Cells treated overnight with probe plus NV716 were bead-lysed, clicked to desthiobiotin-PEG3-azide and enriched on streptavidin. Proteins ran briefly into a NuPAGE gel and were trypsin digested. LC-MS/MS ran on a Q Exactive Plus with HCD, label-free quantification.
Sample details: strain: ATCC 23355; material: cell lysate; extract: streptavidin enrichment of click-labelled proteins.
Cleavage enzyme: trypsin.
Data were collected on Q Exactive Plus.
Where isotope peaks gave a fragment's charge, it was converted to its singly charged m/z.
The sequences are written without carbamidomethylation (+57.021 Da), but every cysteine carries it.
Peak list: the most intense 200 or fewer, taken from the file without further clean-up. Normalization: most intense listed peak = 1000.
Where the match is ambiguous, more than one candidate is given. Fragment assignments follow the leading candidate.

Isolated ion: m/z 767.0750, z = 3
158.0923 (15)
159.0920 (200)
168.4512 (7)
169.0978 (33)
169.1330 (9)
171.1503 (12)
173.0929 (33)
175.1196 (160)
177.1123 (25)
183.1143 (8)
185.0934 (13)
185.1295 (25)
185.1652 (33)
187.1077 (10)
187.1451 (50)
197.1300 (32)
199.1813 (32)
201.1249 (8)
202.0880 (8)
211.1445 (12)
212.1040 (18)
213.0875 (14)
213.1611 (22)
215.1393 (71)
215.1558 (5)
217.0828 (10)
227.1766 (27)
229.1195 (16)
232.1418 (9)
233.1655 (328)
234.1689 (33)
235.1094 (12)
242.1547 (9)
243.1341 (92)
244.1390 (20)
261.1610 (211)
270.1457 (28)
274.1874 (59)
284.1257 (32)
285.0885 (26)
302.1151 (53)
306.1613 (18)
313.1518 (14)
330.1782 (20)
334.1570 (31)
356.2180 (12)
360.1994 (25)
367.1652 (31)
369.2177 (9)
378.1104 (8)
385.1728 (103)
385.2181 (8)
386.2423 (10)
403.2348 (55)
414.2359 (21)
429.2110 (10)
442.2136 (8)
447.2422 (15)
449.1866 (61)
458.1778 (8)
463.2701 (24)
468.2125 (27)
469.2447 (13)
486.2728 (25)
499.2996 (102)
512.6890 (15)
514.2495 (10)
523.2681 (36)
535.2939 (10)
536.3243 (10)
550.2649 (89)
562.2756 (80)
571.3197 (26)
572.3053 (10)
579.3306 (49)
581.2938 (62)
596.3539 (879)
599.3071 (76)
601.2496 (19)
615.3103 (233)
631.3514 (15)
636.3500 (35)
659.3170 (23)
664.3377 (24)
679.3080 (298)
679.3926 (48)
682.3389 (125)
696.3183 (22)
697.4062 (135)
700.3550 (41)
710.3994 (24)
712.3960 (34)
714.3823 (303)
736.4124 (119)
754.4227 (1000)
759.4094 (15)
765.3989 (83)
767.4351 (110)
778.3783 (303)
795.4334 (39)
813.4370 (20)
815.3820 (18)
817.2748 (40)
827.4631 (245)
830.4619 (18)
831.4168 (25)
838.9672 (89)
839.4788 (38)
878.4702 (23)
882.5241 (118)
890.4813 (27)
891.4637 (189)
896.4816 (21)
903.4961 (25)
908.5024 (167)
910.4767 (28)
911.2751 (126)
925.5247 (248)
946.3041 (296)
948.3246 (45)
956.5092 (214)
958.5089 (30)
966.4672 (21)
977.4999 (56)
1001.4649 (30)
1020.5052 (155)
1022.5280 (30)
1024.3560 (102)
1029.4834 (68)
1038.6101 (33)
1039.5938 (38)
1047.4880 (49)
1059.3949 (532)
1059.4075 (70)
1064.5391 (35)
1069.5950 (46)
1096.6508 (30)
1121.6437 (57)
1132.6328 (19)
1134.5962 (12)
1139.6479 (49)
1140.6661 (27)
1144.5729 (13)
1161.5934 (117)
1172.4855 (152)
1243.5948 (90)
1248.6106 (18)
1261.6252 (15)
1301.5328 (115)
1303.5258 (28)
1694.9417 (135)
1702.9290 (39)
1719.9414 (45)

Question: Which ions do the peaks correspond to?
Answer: y1 +R = 175.1196 | y4 +PNL = 499.2996 | y5 +P = 596.3539 | y6 +T = 697.4062 | y7 +G = 754.4227 | y8 +K(carb) = 925.5247 | y8^2 = 463.2701 | y9 +I = 1038.6101 | y10 +T = 1139.6479 | b2 +IF = 261.1610 | b3 +W = 447.2422 | b4 +D = 562.2756 | b5 +P = 659.3170 | b7 +AT = 831.4168 | b9 +DT = 1047.4880 | b11 +LT = 1261.6252 | y1-NH3 = 158.0923 | y3-NH3 = 385.2181 | y5-NH3 = 579.3306 | y6-H2O = 679.3926 | y7-H2O = 736.4124 | y8-NH3 = 908.5024 | y10-H2O = 1121.6437 | y16-H2O = 1719.9414 | b9-H2O = 1029.4834 | b11-H2O = 1243.5948 | a2 = 233.1655 | int(PA) = 169.0978 | int(AT) = 173.0929 | int(DP-CO) = 185.0934 | int(TL-CO) = 187.1451 | int(TL-H2O) = 197.1300 | int(PN) = 212.1040 | int(DP) = 213.0875 | int(TL) = 215.1393 | int(TD) = 217.0828 | int(PAT) = 270.1457 | int(DPA) = 284.1257 | int(WD) = 302.1151 | int(FW-CO) = 306.1613 | int(K(carb)GT) = 330.1782 | int(FW) = 334.1570 | int(DPAT) = 385.1728 | int(TIK(carb)) = 386.2423 | int(FWD) = 449.1866 | int(PATDTL) = 599.3071 | imm(W) = 159.0920 | a2 M+1 = 234.1689

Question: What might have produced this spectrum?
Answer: {"IFWDPATDTLTIK(carb)GTPPNLR": 0.90}